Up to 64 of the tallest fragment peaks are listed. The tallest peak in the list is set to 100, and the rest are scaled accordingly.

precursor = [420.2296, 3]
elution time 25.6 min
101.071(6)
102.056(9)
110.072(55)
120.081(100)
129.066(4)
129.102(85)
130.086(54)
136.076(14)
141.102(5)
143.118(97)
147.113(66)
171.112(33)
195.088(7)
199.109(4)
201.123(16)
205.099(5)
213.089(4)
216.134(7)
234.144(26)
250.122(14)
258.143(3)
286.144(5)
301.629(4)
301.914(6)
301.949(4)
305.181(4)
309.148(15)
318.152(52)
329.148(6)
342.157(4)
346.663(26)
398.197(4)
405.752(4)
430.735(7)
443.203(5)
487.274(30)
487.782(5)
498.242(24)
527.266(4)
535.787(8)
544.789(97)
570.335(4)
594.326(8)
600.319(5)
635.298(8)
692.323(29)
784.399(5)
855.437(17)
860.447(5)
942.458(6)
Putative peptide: AVDLSRQPSASK
Confidence: confident, 99%
PTMs: none
Theoretical neutral mass: 1257.6677 Da
Precursor error: -0.6 ppm
Matched intensity: 55%
Cleavages seen: 7 of 11
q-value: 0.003
Peak labels:
101.071(6) [imm(Q)]
102.056(9) [unassigned]
110.072(55) [unassigned]
120.081(100) [unassigned]
129.066(4) [unassigned]
129.102(85) [y1-H2O]
130.086(54) [y1-NH3]
136.076(14) [unassigned]
141.102(5) [unassigned]
143.118(97) [a2]
147.113(66) [y1]
171.112(33) [b2]
195.088(7) [unassigned]
199.109(4) [unassigned]
201.123(16) [int(LS)]
205.099(5) [unassigned]
213.089(4) [unassigned]
216.134(7) [y2-H2O]
234.144(26) [y2]
250.122(14) [unassigned]
258.143(3) [a3]
286.144(5) [b3]
301.629(4) [unassigned]
301.914(6) [unassigned]
301.949(4) [unassigned]
305.181(4) [y3]
309.148(15) [unassigned]
318.152(52) [unassigned]
329.148(6) [unassigned]
342.157(4) [unassigned]
346.663(26) [unassigned]
398.197(4) [unassigned]
405.752(4) [unassigned]
430.735(7) [y8++]
443.203(5) [unassigned]
487.274(30) [y9++]
487.782(5) [unassigned]
498.242(24) [unassigned]
527.266(4) [unassigned]
535.787(8) [y10-H2O++]
544.789(97) [y10++]
570.335(4) [unassigned]
594.326(8) [y11++]
600.319(5) [unassigned]
635.298(8) [unassigned]
692.323(29) [unassigned]
784.399(5) [unassigned]
855.437(17) [unassigned]
860.447(5) [y8]
942.458(6) [unassigned]
Likely also present: FGHTFCK/2 at m/z 420.20, with b2 = 205.099, y2 = 250.122, b3 = 342.157, b4 = 443.203, y4 = 498.242, y5 = 635.298, y6 = 692.323

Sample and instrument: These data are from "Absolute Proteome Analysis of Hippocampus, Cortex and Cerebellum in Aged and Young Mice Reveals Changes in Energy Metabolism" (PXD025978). The biological material was derived from Mus musculus. The sample: strain: C57BL/10J; extract: SDS lysate, MED FASP LysC and trypsin digest. Proteolytic enzyme: trypsin. For these measurements the instrument was Q Exactive HF and fragmentation was done by HCD.